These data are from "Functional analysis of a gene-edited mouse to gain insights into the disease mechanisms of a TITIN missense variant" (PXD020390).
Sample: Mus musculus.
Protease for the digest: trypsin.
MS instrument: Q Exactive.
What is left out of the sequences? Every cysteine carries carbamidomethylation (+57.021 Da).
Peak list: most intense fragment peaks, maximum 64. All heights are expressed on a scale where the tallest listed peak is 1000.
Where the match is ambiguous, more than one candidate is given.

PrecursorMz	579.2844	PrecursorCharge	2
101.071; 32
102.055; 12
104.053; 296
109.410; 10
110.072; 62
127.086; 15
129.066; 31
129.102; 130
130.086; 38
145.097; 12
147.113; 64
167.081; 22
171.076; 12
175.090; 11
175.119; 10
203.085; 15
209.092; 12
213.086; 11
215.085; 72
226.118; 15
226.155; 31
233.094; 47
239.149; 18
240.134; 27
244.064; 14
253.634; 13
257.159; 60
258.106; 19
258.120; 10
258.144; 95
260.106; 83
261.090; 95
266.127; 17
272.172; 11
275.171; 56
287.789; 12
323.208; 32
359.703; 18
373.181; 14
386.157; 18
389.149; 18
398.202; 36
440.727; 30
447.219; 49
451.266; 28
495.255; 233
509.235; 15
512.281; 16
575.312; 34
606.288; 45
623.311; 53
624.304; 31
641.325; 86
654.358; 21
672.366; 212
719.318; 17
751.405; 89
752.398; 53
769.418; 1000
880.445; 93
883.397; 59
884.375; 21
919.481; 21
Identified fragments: 147.113 y1 | 275.171 y2 | 447.219 y4 | 575.312 y5 | 672.366 y6 | 769.418 y7 | 129.066 b2 | 260.106 b3 | 389.149 b4 | 883.397 b9 | 129.102 y1-H2O | 130.086 y1-NH3 | 257.159 y2-H2O | 258.144 y2-NH3 | 752.398 y7-NH3 | 880.445 y8-H2O | 440.727 y8-H2O^2 | 101.071 a2 | 175.090 internal AM-CO | 203.085 internal AM | 226.155 internal PK | 233.094 internal ME-CO | 261.090 internal ME | 323.208 internal PPK | 398.202 internal PKGN(deam) | 495.255 internal PPKGN(deam) | 623.311 internal PPKGN(deam)Q | 102.055 imm(E) | 104.053 imm(M)
What it could be:
1) GAMEPPKGN(deam)QK	99%
PTMs: deamidation on N9 | Formula: C48H80N14O17S | Theoretical neutral mass: 1156.5547 Da | Precursor mass error: -0.4 ppm | Cleavages seen: 8 of 10 | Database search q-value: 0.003 | Protein: Myomesin-1 (Myom1, Q62234) | Species: Mus musculus | Measured neutral mass: 1156.554 Da